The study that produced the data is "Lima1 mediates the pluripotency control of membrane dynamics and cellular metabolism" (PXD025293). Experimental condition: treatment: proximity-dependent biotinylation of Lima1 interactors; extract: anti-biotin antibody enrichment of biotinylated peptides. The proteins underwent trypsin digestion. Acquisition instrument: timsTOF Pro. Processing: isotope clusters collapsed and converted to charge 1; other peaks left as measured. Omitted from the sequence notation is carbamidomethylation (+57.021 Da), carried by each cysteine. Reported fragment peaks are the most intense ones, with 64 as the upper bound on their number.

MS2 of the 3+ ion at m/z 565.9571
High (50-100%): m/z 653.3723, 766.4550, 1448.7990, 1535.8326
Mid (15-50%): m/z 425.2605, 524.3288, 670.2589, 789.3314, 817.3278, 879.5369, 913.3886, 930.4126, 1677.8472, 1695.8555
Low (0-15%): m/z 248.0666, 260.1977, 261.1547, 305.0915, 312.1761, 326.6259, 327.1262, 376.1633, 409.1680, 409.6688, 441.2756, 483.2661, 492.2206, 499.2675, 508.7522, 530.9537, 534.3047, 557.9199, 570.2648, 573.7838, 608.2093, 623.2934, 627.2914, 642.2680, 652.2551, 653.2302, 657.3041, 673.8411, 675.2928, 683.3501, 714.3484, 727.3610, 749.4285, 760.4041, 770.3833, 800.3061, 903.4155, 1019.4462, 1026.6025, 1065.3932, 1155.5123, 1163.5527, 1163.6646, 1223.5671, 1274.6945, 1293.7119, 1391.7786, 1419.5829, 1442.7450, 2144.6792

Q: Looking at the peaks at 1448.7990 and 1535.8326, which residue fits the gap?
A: The step is 87.0336; serine (S) has residue mass 87.0320 and matches it.

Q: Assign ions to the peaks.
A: y2 (312.18), y3 (425.26), y4 (524.33), y5 (653.37), y6 (766.46), y7 (879.54), y8 (1026.60), y9 (1163.66), y11 (1391.78), y12 (1448.80), y13 (1535.83), b2 (248.07), b3 (305.09), b6 (670.26), b7 (817.33), b7(2+) (409.17), b8 (930.41), y6-NH3 (749.43), y10-H2O (1274.69), b6-H2O (652.26), b6-H2O(2+) (326.63), a6 (642.27), a7 (789.33), precursor (1695.86)

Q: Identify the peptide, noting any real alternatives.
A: CSGVEHFILEVIHR
Estimated confidence: confident, 99%

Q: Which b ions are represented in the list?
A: b2, b3, b6, b7 and b8.